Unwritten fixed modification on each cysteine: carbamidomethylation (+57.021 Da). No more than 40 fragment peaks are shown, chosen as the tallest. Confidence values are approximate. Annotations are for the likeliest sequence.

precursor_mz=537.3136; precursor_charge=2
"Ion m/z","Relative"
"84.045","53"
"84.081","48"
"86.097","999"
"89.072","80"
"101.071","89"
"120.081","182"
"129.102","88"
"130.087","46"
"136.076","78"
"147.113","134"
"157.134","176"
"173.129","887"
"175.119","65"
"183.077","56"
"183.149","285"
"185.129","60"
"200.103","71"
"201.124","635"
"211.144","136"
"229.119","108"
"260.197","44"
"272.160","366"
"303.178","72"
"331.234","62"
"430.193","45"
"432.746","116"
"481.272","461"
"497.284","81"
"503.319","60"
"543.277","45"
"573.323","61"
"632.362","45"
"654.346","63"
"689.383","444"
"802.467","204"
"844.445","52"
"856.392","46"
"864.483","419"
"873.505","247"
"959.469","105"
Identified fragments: Imm-E-H2O (84.045); Imm-K-NH3 (84.081); Imm-L/I (86.097); y1-H2O (129.102); y1-NH3 (130.087); y1 (147.113); internal LA-CO (157.134); a2 (173.129); internal LA (185.129); b2 (201.124); y2 (260.197); b3 (272.160); y3 (331.234); y5 (503.319); y6 (632.362); b7-H2O (654.346); y7 (689.383); y8 (802.467); y9 (873.505)
Proposed sequence: SLAIGETAALK
ID confidence: high, 99%
Alternatives: none
Elemental formula: C47H84N12O16 | Error: -0.2 ppm | Intensity explained: 64% | Species: Synechocystis sp. | Neutral mass: 1072.613 Da | Residues the ladder does not order: S1-L2, T7-A8

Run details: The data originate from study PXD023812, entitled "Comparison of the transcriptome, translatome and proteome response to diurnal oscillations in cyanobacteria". Sample: Synechocystis sp. PCC 6803 substr. GT-I. Recorded for this sample: strain: PCC 6803 substrain GT-I; material: cells; medium: BG-11; setting: turbidostat photobioreactor, artificial day-night light regime, 7% CO2. The digesting enzyme was trypsin. Tandem mass spectra were obtained on Q Exactive HF by means of HCD fragmentation.